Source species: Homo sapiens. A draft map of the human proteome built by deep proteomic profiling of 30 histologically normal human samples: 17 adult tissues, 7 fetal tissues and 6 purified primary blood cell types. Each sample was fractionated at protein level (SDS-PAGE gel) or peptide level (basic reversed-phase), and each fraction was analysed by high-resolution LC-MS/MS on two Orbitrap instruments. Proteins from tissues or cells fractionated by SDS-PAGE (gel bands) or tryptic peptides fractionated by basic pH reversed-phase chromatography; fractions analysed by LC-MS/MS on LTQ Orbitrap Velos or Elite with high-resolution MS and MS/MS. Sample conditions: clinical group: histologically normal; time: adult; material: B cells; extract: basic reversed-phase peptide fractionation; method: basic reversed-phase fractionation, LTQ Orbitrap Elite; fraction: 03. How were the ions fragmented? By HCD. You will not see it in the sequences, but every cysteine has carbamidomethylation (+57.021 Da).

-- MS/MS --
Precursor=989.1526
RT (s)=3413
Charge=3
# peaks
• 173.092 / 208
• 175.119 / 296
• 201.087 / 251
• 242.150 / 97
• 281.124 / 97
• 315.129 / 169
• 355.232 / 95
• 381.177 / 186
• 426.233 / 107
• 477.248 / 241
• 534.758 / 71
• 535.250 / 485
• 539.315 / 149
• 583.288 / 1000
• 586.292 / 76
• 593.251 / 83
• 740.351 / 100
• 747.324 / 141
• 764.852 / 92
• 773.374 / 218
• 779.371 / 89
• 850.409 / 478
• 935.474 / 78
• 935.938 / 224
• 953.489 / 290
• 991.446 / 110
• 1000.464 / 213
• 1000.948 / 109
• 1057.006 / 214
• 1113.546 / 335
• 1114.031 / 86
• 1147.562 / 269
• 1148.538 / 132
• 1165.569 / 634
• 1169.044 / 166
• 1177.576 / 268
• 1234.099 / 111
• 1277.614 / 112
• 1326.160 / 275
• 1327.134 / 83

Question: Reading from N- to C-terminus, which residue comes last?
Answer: That is arginine (R).

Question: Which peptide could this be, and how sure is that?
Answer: AENPSIQLLEGNPGPPADPDGGPRPQADR - 0.99

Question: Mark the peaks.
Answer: 173.092 a2+ | 175.119 y1+ | 201.087 b2+ | 242.150 int(IQ) | 315.129 b3+ | 355.232 int(IQL) | 381.177 int(PPAD) | 426.233 int(PSIQ) | 477.248 y9++ | 534.758 y10++ | 535.250 int(PGPPAD) | 539.315 int(PSIQL) | 583.288 y11++ | 586.292 y5+ | 593.251 int(PPADPD) | 740.351 b7+ | 764.852 y15-NH3++ | 773.374 y15++ | 850.409 y17++ | 935.474 y9-H2O+ | 935.938 y19++ | 953.489 y9+ | 1000.464 y20++ | 1057.006 y21++ | 1113.546 y22++ | 1147.562 y11-H2O+ | 1148.538 y11-NH3+ | 1165.569 y11+ | 1177.576 y23++ | 1326.160 y26++

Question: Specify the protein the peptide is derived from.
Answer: Mitochondrial antiviral-signaling protein (MAVS, Q7Z434), residues 471 to 499.